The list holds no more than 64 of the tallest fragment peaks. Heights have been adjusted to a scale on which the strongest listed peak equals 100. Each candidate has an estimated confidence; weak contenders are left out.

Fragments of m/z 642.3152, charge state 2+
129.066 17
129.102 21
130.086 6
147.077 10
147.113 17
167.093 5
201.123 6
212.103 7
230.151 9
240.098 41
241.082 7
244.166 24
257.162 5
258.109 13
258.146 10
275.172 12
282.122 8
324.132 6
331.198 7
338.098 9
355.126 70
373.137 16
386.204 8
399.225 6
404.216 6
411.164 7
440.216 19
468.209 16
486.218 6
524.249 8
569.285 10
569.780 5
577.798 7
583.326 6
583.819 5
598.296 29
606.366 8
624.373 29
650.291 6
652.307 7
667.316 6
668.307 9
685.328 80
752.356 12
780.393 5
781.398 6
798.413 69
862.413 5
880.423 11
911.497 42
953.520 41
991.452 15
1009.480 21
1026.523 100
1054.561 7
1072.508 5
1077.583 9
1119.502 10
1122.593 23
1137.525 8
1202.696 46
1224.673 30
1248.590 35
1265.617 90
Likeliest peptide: EQDLLSH(cam)EQK
Confidence: 0.90
Formula: C53H86N16O21; Precursor error: +0.4 ppm; Taxon: Homo sapiens; Precursor neutral mass: 1282.616 Da
Peak assignments: 147.113: y1; 275.172: y2; 404.216: y3; 598.296: y4; 685.328: y5; 798.413: y6; 911.497: y7; 1026.523: y8; 577.798: y9^2+; 258.109: b2; 373.137: b3; 486.218: b4; 880.423: b7; 1137.525: b9; 129.102: y1-H2O; 130.086: y1-NH3; 257.162: y2-H2O; 258.146: y2-NH3; 386.204: y3-H2O; 667.316: y5-H2O; 668.307: y5-NH3; 569.285: y9-NH3^2+; 240.098: b2-H2O; 241.082: b2-NH3; 355.126: b3-H2O; 468.209: b4-H2O; 862.413: b7-H2O; 991.452: b8-H2O; 1119.502: b9-H2O; 201.123: internal-LS; 282.122: internal-SH(cam); 324.132: internal-H(cam)E; 411.164: internal-SH(cam)E; 524.249: internal-LSH(cam)E

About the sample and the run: Organisms in this study: Homo sapiens and Mus musculus. The study identifies proteins interacting with WSB2 in mouse testes and in a human spermatogonia cell line. Lysates were immunoprecipitated with an anti-WSB2 antibody or control IgG and the co-precipitated proteins identified by label-free LC-MS/MS. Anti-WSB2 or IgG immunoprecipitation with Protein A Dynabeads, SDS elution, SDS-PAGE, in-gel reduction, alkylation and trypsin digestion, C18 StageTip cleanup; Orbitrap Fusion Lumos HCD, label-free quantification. Sample details: material: spermatogonia cell line lysate; treatment: anti-WSB2 pull-down. The digestion used trypsin. Acquisition was done on Orbitrap Fusion Lumos. Fragment m/z values are singly charged equivalents where a charge could be assigned, and as recorded otherwise.